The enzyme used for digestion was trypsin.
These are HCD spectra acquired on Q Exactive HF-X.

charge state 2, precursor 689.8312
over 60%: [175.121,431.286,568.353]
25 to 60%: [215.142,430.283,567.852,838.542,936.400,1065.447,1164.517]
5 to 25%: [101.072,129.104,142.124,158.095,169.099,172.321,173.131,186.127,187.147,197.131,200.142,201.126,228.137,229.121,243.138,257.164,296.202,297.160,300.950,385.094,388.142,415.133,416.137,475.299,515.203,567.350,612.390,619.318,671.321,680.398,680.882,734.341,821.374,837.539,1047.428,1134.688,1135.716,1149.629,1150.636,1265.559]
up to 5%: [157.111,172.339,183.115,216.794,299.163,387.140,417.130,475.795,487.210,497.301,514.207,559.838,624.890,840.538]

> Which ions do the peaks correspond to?
y1-H2O	157.111
y1-NH3	158.095
y1	175.121
a2	187.147
b2-H2O	197.131
b2	215.142
b3-H2O	296.202
y5	619.318
y6	734.341
y7	821.374
y8	936.400
y9-H2O	1047.428
y9	1065.447
y10	1164.517
y11	1265.559

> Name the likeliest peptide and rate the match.
ITVEDSDSEVER (confidence 0.99)

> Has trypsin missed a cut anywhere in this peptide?
Zero missed sites.

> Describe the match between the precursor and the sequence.
The theoretical value, m/z 689.8203, yields a relative error of +15.9 ppm.

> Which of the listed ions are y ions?
y1, y5, y6, y7, y8, y9, y10 and y11.